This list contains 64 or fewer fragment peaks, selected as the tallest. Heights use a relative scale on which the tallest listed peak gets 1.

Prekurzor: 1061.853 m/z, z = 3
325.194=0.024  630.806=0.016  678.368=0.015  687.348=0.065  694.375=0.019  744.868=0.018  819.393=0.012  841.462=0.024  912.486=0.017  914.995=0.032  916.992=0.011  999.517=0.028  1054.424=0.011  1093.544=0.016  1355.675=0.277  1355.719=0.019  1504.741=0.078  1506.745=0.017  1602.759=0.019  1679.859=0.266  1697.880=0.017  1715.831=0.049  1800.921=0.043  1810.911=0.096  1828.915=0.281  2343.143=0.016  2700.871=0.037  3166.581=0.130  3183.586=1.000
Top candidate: IAATM(ox)ENAQKGEIMPNIPQMSAFWYAVR 90%
Modifications: oxidation on M5; Elemental formula: C141H219N37O41S3; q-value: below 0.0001; Source protein: Maltose/maltodextrin-binding periplasmic protein (malE, P0AEX9); Location: 343-370; Residues the ladder does not order: I1-E12, P15-N16, P18-M20, W24-R28
Peak annotations: 630.806 is b12++ | 687.348 is b13++ | 694.375 is y5 | 912.486 is y7 | 999.517 is y8 | 1355.675 is y11 | 1504.741 is b14 | 1679.859 is y14 | 1715.831 is b16 | 1800.921 is a17 | 1810.911 is y15 | 1828.915 is b17 | 2343.143 is b22 | 3183.586 is precursor

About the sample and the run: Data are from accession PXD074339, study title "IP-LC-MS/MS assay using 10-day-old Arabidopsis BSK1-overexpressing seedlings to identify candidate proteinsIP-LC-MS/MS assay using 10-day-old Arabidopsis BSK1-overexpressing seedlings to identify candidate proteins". Species sampled: Arabidopsis thaliana. The sample: material: seedlings; time: 10 days; extract: anti-GFP immunoprecipitation. Digestion protease: trypsin. For these measurements the instrument was timsTOF Pro and fragmentation was done by CID.